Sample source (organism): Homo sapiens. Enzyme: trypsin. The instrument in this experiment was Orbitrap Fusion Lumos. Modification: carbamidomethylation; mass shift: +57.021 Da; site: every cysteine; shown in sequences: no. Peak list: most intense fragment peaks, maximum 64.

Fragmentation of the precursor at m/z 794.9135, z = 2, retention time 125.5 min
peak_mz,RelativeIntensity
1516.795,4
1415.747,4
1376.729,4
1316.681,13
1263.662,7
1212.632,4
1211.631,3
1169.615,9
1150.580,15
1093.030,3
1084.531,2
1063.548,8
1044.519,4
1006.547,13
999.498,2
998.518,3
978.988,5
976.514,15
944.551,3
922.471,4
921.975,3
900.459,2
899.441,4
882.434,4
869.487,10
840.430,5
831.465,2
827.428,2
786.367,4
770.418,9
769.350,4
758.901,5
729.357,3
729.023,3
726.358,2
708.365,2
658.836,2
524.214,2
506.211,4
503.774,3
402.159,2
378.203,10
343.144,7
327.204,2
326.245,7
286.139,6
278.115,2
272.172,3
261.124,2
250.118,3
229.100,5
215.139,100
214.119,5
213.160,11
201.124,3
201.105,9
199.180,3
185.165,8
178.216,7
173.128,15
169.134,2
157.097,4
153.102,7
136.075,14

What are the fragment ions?
215.139,y2 +PV
378.203,y3 +Y
157.097,b2 +GV
286.139,b3 +E
786.367,b8
899.441,b9 +L
998.518,b10 +V
1211.631,b12 +NV
769.350,b8-NH3
882.434,b9-NH3
327.204,LVN internal
136.075,immonium Y
1212.632,b12 isotope

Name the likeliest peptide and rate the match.
1. GVEVTDNALVNVYPV - 99%

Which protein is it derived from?
Retinoid isomerohydrolase (RPE65, Q16518), residues 125 to 139.

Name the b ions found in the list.
b2, b3, b8, b9, b10 and b12.

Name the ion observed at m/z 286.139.
m/z 286.139 is b3: the first 3 residues (GVE), charge 1+.